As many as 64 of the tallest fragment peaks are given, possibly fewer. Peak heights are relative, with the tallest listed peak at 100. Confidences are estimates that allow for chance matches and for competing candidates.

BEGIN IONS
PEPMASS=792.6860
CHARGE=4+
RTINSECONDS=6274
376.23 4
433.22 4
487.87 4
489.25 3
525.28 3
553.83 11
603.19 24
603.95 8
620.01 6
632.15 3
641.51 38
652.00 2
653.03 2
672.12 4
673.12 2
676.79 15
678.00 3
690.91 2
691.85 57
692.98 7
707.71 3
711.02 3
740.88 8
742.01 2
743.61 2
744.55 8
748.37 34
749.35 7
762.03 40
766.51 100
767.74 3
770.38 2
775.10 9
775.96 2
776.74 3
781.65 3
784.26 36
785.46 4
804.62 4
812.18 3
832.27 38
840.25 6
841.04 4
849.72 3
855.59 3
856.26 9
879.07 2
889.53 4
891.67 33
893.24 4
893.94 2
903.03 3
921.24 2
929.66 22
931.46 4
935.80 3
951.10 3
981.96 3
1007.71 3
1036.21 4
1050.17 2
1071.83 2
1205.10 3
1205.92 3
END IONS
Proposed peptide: (tmt)-YVWAATAGGVFQSITPVEIDM(cam)IVGK(tmt)
P(correct): 0.30
Also possible: (tmt)-YVWAATAGGVFQSITPVEID(cam)MIVGK(tmt) 0.05; other 0.65
Fragment ions, taking the likeliest candidate: y1 at 376.23; y2 at 433.22; b9++ at 553.83; b10++ at 603.19; b11++ at 676.79; b13++ at 784.26; b15++ at 891.67; b14-H2O++ at 832.27

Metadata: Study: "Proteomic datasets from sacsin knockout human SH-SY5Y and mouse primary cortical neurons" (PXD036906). Origin (species): Mus musculus. Proteins were subjected to digestion with trypsin. For these spectra the fragmentation method was CID. Fragments were measured at unit resolution, so match them within 0.5 m/z.